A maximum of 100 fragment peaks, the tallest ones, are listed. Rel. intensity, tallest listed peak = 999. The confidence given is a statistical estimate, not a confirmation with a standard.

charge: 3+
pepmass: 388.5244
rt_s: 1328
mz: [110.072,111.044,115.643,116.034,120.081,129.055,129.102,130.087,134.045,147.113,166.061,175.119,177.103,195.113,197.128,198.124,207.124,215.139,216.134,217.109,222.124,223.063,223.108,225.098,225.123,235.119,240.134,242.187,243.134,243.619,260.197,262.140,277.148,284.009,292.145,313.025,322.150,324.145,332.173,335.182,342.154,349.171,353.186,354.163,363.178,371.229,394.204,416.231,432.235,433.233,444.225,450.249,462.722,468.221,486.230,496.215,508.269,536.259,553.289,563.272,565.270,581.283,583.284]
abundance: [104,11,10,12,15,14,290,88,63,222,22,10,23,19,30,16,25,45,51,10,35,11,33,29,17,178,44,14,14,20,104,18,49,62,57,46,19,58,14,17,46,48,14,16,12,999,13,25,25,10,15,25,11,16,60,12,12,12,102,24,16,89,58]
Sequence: [Gln->pyro-Glu]-QKGFHPHSKD
Match probability: 99%
Molecular formula: C52H74N16O15 | Calculated mass: 1162.5520 Da | Precursor mass error: -0.5 ppm | Organism: Homo sapiens | Measured neutral mass: 1162.551 Da | Residues whose order the peaks leave open: Q1-K2, G3-F4
Ions assigned: 110.072 [H immonium] | 116.034 [y1-H2O] | 120.081 [F immonium] | 134.045 [y1] | 222.124 [b2-H2O] | 223.108 [b2-NH3] | 240.134 [b2] | 243.619 [y4++] | 262.140 [y2] | 292.145 [y5++] | 322.150 [PHS internal] | 342.154 [GFH internal] | 349.171 [y3] | 416.231 [a4] | 444.225 [b4] | 450.249 [PHSK internal] | 462.722 [y8++] | 468.221 [y4-H2O] | 486.230 [y4] | 553.289 [a5] | 563.272 [b5-H2O] | 565.270 [y5-H2O] | 581.283 [b5] | 583.284 [y5]

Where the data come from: The sample comes from Homo sapiens. MS2 fragmentation method: HCD.